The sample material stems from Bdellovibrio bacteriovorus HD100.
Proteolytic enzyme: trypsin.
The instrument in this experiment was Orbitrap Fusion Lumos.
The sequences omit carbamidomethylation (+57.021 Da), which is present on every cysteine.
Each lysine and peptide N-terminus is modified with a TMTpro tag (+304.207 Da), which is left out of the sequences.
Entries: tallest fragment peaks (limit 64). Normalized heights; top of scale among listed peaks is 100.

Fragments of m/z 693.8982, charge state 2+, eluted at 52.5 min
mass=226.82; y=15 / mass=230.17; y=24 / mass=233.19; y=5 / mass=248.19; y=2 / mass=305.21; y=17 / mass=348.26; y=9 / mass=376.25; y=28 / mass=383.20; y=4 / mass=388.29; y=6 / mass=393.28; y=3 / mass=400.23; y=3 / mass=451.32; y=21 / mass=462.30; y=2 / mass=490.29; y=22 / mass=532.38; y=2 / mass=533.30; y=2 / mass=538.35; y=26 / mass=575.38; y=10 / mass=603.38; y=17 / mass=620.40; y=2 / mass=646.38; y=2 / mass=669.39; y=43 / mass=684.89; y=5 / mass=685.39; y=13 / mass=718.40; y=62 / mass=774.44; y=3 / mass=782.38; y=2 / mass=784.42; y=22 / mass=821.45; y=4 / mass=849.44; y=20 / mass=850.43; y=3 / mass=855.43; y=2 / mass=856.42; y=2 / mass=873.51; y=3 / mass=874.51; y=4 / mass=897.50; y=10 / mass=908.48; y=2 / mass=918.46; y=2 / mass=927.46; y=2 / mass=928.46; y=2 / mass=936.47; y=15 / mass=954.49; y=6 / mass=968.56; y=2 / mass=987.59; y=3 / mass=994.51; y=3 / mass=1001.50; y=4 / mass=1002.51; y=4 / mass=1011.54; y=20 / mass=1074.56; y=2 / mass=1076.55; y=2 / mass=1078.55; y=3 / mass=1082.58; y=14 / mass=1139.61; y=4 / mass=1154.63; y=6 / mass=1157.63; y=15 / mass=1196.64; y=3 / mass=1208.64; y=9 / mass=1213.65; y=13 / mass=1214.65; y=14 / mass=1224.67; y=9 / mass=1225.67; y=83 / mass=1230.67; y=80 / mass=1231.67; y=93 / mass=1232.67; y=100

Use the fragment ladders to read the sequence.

Since the precursor at m/z 693.8982 has charge 2+, its neutral mass is 1385.782 Da.

From the C-terminus, the y series, with water plus one proton (19.018) as its origin:
y1 451.32: +432.30 = K(+304.21)
y2 538.35: +87.03 = S
y3 669.39: +131.04 = M
y4 784.42: +115.03 = D
y5 897.50: +113.08 = L/I
y6 1011.54: +114.04 = N
Between the last y ion and the whole peptide (MH+): 375.25 = A with the terminal +304.21

The b ladder begins at 1.007 (a proton) and is read from the N-terminus:
b1 376.25: +375.24 = A with the terminal +304.21
b2 490.29: +114.04 = N
b3 603.38: +113.09 = L/I
b4 718.40: +115.02 = D
b5 849.44: +131.04 = M
b6 936.47: +87.03 = S
Delta (MH+ - H2O - last b): 432.31 = K(+304.21)

It matches ANLDMSK, which is 1385.783 Da by calculation. The ladders do not distinguish L from I.

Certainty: confident
Ions assigned:
305.21	tag ion
348.26	a1
376.25	b1
451.32	y1
462.30	a2
490.29	b2
538.35	y2
575.38	a3
603.38	b3
669.39	y3
684.89	prec-18^2
685.39	prec-17^2
718.40	b4
784.42	y4
821.45	a5
849.44	b5
897.50	y5
908.48	a6
918.46	b6-18
936.47	b6
994.51	y6-17
1011.54	y6